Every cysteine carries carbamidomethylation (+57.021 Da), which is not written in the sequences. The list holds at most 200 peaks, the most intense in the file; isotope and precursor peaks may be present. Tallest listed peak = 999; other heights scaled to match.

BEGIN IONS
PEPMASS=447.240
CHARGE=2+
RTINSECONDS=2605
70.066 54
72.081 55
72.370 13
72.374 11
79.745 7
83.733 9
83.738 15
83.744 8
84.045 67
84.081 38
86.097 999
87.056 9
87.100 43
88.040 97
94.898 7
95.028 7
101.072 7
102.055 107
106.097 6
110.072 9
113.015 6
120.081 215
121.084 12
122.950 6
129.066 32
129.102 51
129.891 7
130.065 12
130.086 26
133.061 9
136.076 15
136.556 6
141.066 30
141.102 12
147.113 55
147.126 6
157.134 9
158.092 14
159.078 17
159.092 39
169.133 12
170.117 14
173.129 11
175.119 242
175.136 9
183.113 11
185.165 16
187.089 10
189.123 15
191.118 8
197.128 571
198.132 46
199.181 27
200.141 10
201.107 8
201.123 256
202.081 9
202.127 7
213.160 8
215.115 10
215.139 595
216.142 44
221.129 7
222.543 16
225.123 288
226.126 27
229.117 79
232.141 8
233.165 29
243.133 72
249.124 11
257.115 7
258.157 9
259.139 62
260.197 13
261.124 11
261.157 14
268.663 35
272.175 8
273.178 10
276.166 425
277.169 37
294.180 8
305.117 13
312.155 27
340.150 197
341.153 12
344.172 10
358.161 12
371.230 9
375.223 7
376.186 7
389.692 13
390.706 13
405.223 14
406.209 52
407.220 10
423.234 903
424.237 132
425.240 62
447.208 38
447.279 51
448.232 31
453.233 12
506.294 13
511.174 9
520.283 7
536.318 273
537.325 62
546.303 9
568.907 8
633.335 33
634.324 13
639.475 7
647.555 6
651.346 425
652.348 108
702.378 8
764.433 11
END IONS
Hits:
* ELDLFTR	very high, 99%
Modified residues: none; Formula: C40H64N10O13; Theoretical neutral mass: 892.4654 Da; Explained intensity: 78%; Bond coverage: 6 of 6; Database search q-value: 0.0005; Protein match: aralkylamine N-acetyltransferase (PSYICH_LOCUS11427, A0A9P0CZ93); Protein's organism: Psylliodes chrysocephalus; Precursor neutral mass: 892.465 Da; Residues whose order the peaks leave open: none
Peaks accounted for:
y1: 175.119
y2: 276.166
y3: 423.234
y4: 536.318
y4²⁺: 268.663
y5: 651.346
y6: 764.433
b2: 243.133
b3: 358.161
y1-NH3: 158.092
y2-H2O: 258.157
y2-NH3: 259.139
y3-H2O: 405.223
y3-NH3: 406.209
y5-H2O: 633.335
y5-NH3: 634.324
b2-H2O: 225.123
b3-H2O: 340.150
b4-H2O: 453.233
a1: 102.055
a2: 215.139
LD-CO internal: 201.123
FT-CO internal: 221.129
LD internal: 229.117
LF-CO internal: 233.165
FT internal: 249.124
LF internal: 261.157
DLF internal: 376.186
imm. E-H2O: 84.045
imm. L/I: 86.097
imm. D: 88.040
imm. F: 120.081
imm. L/I+i: 87.100
imm. F+i: 121.084
LD-CO internal+i: 202.127
a2+i: 216.142
b2-H2O+i: 226.126
y2+i: 277.169
b3-H2O+i: 341.153
y3+i: 424.237
y3+2i: 425.240
y4+i: 537.325
y5+i: 652.348

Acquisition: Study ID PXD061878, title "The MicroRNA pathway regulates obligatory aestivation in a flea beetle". Sample source (organism): Psylliodes chrysocephalus. Sample conditions: material: whole body, adult females (pool of 4). Proteins were cut into peptides with trypsin. Mass spectrometer: Q Exactive. Fragmentation method: HCD.